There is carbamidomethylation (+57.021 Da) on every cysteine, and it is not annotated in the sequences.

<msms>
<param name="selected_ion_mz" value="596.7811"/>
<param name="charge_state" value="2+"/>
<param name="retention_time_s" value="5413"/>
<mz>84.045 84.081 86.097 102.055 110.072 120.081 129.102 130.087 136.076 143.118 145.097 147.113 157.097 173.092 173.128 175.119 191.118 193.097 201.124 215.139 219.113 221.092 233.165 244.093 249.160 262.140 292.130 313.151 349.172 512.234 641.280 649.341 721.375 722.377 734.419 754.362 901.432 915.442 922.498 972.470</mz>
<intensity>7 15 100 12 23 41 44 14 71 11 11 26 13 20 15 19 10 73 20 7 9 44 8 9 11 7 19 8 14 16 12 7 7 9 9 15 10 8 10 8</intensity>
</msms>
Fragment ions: 147.113 -> y1+, 262.140 -> y2+, 349.172 -> y3+, 512.234 -> y4+, 641.280 -> y5+, 754.362 -> y6+, 901.432 -> y7+, 972.470 -> y8+, 221.092 -> b2+, 292.130 -> b3+, 129.102 -> y1-H2O+, 130.087 -> y1-NH3+, 193.097 -> a2+, 191.118 -> AF-CO internal, 219.113 -> AF internal, 84.045 -> imm. E-H2O, 84.081 -> imm. K-NH3, 86.097 -> imm. L/I, 102.055 -> imm. E, 120.081 -> imm. F, 136.076 -> imm. Y
Top candidate: GYAFIEYSDK (prob. 99%)
PTMs: none
Monoisotopic mass: 1191.5448 Da
Matched intensity: 72%
Bonds covered: 8 of 9
Taxon: Caenorhabditis elegans

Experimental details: Species listed for the study: Caenorhabditis elegans and Homo sapiens. Digested with trypsin. Mass spectrometer: Q Exactive HF. Fragmentation method: HCD.